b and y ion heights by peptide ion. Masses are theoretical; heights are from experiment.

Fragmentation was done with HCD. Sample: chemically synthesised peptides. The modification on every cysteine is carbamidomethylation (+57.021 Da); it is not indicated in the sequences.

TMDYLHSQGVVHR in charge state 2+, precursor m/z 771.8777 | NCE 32
'175.119': 35 (y1),
'233.095': 14 (b2),
'312.178': 16 (y2),
'348.122': 69 (b3),
'411.246': 15 (y3),
'460.246': 40 (y8 2+),
'510.315': 3 (y4),
'511.186': 15 (b4),
'516.789': 9 (y9 2+),
'567.336': 24 (y5),
'598.320': 13 (y10 2+),
'616.292': 2 (b11 2+),
'624.270': 7 (b5),
'655.834': 10 (y11 2+),
'695.395': 26 (y6),
'721.354': 4 (y12 2+),
'761.329': 11 (b6),
'782.427': 94 (y7),
'848.361': 5 (b7),
'919.486': 100 (y8),
'976.419': 3 (b8),
'1032.570': 27 (y9),
'1132.509': 6 (b10),
'1195.633': 7 (y10),
'1231.578': 4 (b11),
'1310.660': 10 (y11),
'1368.636': 2 (b12)

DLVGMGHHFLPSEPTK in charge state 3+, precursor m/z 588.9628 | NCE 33
'147.113': 25 (y1),
'229.118': 96 (b2),
'248.160': 9 (y2),
'328.187': 5 (b3),
'329.674': 5 (y6 2+),
'345.213': 62 (y3),
'385.208': 4 (b4),
'474.256': 5 (y4),
'497.732': 4 (b9 2+),
'528.280': 10 (y9 2+),
'561.288': 8 (y5),
'596.809': 9 (y10 2+),
'625.320': 12 (y11 2+),
'658.341': 63 (y6),
'690.840': 9 (y12 2+),
'710.838': 9 (b13 2+),
'719.351': 100 (y13 2+),
'768.885': 70 (y14 2+),
'771.425': 20 (y7),
'847.388': 3 (b8),
'918.493': 21 (y8),
'1055.552': 21 (y9)

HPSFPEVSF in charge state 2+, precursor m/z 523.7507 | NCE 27
'166.086': 74 (y1),
'235.119': 20 (b2),
'253.118': 100 (y2),
'283.640': 4 (b5 2+),
'348.161': 8 (b6 2+),
'352.187': 4 (y3),
'397.695': 6 (b7 2+),
'441.211': 13 (b8 2+),
'469.219': 12 (b4),
'578.282': 4 (y5),
'695.315': 55 (b6),
'794.383': 75 (b7),
'881.415': 29 (b8)

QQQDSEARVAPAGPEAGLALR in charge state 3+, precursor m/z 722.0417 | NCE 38
'175.119': 72 (y1),
'257.124': 20 (b2),
'288.203': 9 (y2),
'359.240': 14 (y3),
'385.183': 5 (b3),
'413.743': 16 (y8 2+),
'472.324': 9 (y4),
'526.298': 11 (y11 2+),
'529.346': 49 (y5),
'561.817': 2 (y12 2+),
'600.383': 100 (y6),
'689.402': 8 (y14 2+),
'724.920': 54 (y15 2+),
'729.425': 35 (y7),
'789.442': 12 (y16 2+),
'826.478': 46 (y8),
'832.958': 84 (y17 2+),
'883.500': 63 (y9),
'890.471': 51 (y18 2+),
'943.423': 2 (b8),
'954.500': 93 (y19 2+),
'1018.530': 4 (y20 2+),
'1051.589': 92 (y11),
'1113.528': 3 (b10),
'1122.627': 23 (y12),
'1221.695': 13 (y13),
'1281.618': 2 (b12)

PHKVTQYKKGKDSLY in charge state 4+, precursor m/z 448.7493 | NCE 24
'182.081': 48 (y1),
'235.119': 9 (b2),
'370.885': 4 (b9 3+),
'537.639': 100 (b14 3+),
'565.646': 17 (y14 3+)

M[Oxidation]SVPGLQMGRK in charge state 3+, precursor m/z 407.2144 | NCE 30
'147.113': 10 (y1),
'235.075': 9 (b2),
'310.171': 2 (y5 2+),
'334.143': 15 (b3),
'360.235': 12 (y3),
'366.713': 3 (y6 2+),
'395.224': 9 (y7 2+),
'443.750': 100 (y8 2+),
'488.217': 6 (b5),
'491.276': 26 (y4),
'493.284': 4 (y9 2+),
'619.334': 21 (y5),
'732.419': 5 (y6),
'789.440': 16 (y7),
'886.493': 7 (y8)

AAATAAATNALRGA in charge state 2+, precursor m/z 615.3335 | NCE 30
'143.081': 27 (b2),
'214.119': 28 (b3),
'315.166': 34 (b4),
'386.203': 23 (b5),
'457.241': 8 (b6),
'528.278': 1 (b7),
'544.296': 2 (y12 2+),
'570.810': 4 (b13 2+),
'601.342': 29 (y6),
'629.325': 3 (b8),
'773.426': 81 (y8),
'844.464': 100 (y9),
'915.501': 59 (y10),
'1016.548': 25 (y11),
'1087.585': 12 (y12)

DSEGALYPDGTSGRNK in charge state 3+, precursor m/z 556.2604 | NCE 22
'203.066': 15 (b2),
'332.109': 5 (b3),
'360.193': 2 (y7 2+),
'389.130': 4 (b4),
'460.167': 8 (b5),
'466.233': 28 (y9 2+),
'547.765': 46 (y10 2+),
'573.251': 4 (b6),
'604.307': 51 (y11 2+),
'639.826': 21 (y12 2+),
'668.336': 100 (y13 2+),
'719.379': 2 (y7),
'732.857': 39 (y14 2+),
'931.459': 5 (y9)

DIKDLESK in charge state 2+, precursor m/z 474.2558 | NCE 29
'147.113': 14 (y1),
'229.118': 13 (b2),
'234.145': 66 (y2),
'357.213': 7 (b3),
'360.200': 47 (y6 2+),
'363.187': 6 (y3),
'416.742': 70 (y7 2+),
'472.240': 13 (b4),
'476.271': 20 (y4),
'585.324': 6 (b5),
'591.298': 71 (y5),
'714.367': 11 (b6),
'719.393': 100 (y6),
'801.399': 2 (b7)

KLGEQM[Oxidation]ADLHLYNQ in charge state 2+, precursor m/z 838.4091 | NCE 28
'147.076': 21 (y1),
'242.186': 8 (b2),
'261.119': 45 (y2),
'424.183': 27 (y3),
'428.250': 7 (b4),
'537.267': 14 (y4),
'570.279': 100 (b10 2+),
'626.821': 82 (b11 2+),
'674.326': 19 (y5),
'703.344': 4 (b6),
'708.353': 48 (b12 2+),
'765.375': 74 (b13 2+),
'774.381': 29 (b7),
'787.410': 22 (y6),
'889.408': 31 (b8),
'902.437': 4 (y7),
'973.474': 5 (y8),
'1002.492': 30 (b9),
'1120.509': 5 (y9),
'1139.551': 22 (b10),
'1252.635': 19 (b11),
'1434.632': 6 (y12)